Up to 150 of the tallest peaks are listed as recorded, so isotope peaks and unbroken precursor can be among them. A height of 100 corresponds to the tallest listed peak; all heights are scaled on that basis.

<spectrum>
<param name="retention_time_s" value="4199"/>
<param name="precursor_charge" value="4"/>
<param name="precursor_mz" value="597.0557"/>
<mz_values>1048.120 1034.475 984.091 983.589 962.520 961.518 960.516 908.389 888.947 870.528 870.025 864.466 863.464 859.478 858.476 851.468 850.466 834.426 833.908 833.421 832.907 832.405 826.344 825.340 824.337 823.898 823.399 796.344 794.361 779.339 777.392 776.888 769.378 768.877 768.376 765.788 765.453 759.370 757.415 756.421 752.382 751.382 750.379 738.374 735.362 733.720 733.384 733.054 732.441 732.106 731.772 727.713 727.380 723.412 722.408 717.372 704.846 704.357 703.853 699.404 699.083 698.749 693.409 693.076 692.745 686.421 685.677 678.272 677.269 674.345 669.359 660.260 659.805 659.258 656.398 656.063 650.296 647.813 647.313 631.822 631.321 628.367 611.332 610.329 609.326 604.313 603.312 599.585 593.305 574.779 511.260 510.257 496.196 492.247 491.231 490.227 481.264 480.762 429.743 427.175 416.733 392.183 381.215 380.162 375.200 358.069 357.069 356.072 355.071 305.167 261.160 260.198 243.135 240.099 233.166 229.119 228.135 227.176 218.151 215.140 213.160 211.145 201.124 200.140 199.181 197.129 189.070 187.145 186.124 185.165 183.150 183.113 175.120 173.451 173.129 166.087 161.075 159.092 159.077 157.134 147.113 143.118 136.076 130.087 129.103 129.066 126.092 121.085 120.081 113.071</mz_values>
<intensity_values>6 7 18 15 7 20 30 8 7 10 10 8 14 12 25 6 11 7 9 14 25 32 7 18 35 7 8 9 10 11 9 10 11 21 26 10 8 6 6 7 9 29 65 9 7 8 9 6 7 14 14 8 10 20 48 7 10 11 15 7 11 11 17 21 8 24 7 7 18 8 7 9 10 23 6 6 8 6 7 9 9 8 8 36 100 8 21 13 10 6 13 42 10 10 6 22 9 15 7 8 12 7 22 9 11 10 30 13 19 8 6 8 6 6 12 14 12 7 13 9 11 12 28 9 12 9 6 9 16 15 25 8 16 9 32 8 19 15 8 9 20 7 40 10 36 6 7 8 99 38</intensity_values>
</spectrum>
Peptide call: GMGKEFEEGKLSLEQIVEYAK
Assignment confidence: 0.99
Modifications: none
Formula: C106H169N25O35S
Intensity explained: 39%
Cleavages seen: 13 of 20
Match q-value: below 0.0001
Annotated peaks: y1 147.11, y2 218.15, y3 381.22, y4 510.26, y5 609.33, y5++ 305.17, y6 722.41, y7 850.47, y19+++ 733.05, b2 189.07, b6 650.30, b7 779.34, b8 908.39, b12++ 647.31, b13++ 703.85, b14++ 768.38, b15++ 832.41, b16++ 888.95, y1-H2O 129.10, y1-NH3 130.09, y2-H2O 200.14, y2-NH3 201.12, y4-H2O 492.25, y7-H2O++ 416.73, b14-H2O++ 759.37, b15-H2O++ 823.40, a2 161.08, VEY internal 392.18, imm. F 120.08, imm. Y 136.08, imm. F 13C 121.09, y4 13C 511.26, y5 13C 610.33, y5 13C2 611.33, b12++ 13C 647.81, b13++ 13C 704.36, y6 13C 723.41, y19+++ 13C 733.38, y19+++ 13C2 733.72, b14++ 13C 768.88, b14++ 13C2 769.38, b15-H2O++ 13C 823.90, b15++ 13C 832.91, y7 13C 851.47

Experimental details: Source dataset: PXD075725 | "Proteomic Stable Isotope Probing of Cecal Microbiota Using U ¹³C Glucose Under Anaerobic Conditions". Sample details: organism: mouse cecal microbiota; treatment: 100% U-13C glucose labelling; medium: deoxygenated M9 medium with 0.3 g/L sodium thioglycolate; setting: anaerobic incubation. Enzyme: trypsin. The measurements used Orbitrap Fusion Lumos as the mass spectrometer and HCD for fragmentation.